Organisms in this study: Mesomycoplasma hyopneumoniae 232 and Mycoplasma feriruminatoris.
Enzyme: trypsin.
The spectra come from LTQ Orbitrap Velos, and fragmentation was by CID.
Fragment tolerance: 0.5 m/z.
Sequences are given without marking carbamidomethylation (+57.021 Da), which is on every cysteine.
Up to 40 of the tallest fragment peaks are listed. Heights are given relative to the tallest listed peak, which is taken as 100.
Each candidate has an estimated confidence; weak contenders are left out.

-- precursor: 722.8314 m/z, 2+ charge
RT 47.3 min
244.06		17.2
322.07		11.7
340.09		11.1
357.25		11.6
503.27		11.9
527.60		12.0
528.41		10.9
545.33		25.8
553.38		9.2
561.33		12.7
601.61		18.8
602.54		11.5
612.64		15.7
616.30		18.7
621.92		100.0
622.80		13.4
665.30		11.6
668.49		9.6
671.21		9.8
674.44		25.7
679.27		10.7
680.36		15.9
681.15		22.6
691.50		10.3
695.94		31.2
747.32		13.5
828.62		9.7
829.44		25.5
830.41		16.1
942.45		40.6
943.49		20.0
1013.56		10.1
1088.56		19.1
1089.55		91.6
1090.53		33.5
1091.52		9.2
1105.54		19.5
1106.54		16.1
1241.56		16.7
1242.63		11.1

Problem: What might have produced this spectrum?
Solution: SDHYLMHEIDGK (high, 99%)

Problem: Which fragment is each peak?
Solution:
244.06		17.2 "none"
322.07		11.7 "b3-H2O"
340.09		11.1 "b3"
357.25		11.6 "none"
503.27		11.9 "b4"
527.60		12.0 "none"
528.41		10.9 "none"
545.33		25.8 "none"
553.38		9.2 "y9++"
561.33		12.7 "y5"
601.61		18.8 "none"
602.54		11.5 "none"
612.64		15.7 "none"
616.30		18.7 "b5"
621.92		100.0 "y10++"
622.80		13.4 "none"
665.30		11.6 "none"
668.49		9.6 "none"
671.21		9.8 "none"
674.44		25.7 "none"
679.27		10.7 "y11++"
680.36		15.9 "y6-H2O"
681.15		22.6 "none"
691.50		10.3 "none"
695.94		31.2 "none"
747.32		13.5 "b6"
828.62		9.7 "none"
829.44		25.5 "y7"
830.41		16.1 "y7 iso1"
942.45		40.6 "y8"
943.49		20.0 "y8 iso1"
1013.56		10.1 "b8"
1088.56		19.1 "y9-NH3"
1089.55		91.6 "none"
1090.53		33.5 "none"
1091.52		9.2 "none"
1105.54		19.5 "y9"
1106.54		16.1 "y9 iso1"
1241.56		16.7 "b10"
1242.63		11.1 "y10"

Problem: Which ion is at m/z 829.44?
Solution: What appears at m/z 829.44 is y7, namely the last 7 residues (MHEIDGK), charge 1+.

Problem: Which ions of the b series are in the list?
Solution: b3, b4, b5, b6, b8 and b10.

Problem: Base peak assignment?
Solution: m/z: 621.92 | Ion: y10++ | Description: the last 10 residues (HYLMHEIDGK), charge 2+

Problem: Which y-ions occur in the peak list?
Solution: y5, y7, y8, y9, y10 and y11.